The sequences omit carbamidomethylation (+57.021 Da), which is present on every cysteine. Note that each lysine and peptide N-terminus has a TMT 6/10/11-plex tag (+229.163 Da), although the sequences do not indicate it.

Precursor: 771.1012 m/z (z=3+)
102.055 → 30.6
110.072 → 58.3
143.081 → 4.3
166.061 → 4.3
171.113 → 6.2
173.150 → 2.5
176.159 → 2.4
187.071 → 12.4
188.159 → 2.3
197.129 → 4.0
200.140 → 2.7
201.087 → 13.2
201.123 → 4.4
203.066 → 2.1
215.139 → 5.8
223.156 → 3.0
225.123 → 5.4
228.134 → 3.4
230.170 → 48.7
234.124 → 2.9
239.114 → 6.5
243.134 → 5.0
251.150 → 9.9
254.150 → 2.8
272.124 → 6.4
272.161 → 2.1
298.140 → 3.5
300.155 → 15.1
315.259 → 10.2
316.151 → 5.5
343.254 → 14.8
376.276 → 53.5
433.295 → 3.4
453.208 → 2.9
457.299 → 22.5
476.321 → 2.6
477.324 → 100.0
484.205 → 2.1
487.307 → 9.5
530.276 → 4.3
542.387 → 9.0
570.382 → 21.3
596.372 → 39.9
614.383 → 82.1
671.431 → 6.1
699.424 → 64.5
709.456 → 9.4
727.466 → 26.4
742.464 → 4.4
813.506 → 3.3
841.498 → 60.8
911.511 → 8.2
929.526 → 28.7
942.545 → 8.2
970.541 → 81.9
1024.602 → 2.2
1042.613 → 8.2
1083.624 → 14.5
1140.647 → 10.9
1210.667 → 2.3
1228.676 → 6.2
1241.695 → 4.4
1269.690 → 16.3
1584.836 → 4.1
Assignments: y1 376.276 | y2 477.324 | y3 614.383 | y4 727.466 | y6 929.526 | y7 1042.613 | y9 1228.676 | b1 343.254 | b2 457.299 | b3 570.382 | b4 699.424 | b6 841.498 | b7 970.541 | b8 1083.624 | b9 1140.647 | b10 1269.690 | b13 1584.836 | y3-H2O 596.372 | y4-H2O 709.456 | y6-H2O 911.511 | y7-H2O 1024.602 | y9-H2O 1210.667 | a1 315.259 | a3 542.387 | a4 671.431 | a6 813.506 | a7 942.545 | a10 1241.695 | int AA 143.081 | int LG 171.113 | int GE 187.071 | int NL-CO 200.140 | int EA 201.087 | int IS 201.123 | int SD 203.066 | int LE-CO 215.139 | int IH-CO 223.156 | int LE-H2O 225.123 | int NL 228.134 | int HT 239.114 | int LE 243.134 | int IH 251.150 | int EAA 272.124 | int ISD-H2O 298.140 | int ELG 300.155 | int ISD 316.151 | int SDIH 453.208 | immonium E 102.055 | immonium H 110.072 | cleaved tag 230.170
Assignment: INLEAAELGEISDIHTK
Confidence in the match: 99%
Modified residues: only the fixed ones
Formula: C96[13C]8H173N23[15N]2O33
Source protein: Serine/threonine-protein kinase TBK1 (TBK1, Q9UHD2)
Measured neutral mass: 2310.282 Da
Order not fixed by the main ion series: S12-D13

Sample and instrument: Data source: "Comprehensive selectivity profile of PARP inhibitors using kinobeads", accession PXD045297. In terms of species, the sample is from Homo sapiens. Sample details: material: lysate mix of HEK293, K-562, HepG2 cells and placenta; method: kinobeads pull-down, TMT labelled. Protein cleavage by trypsin.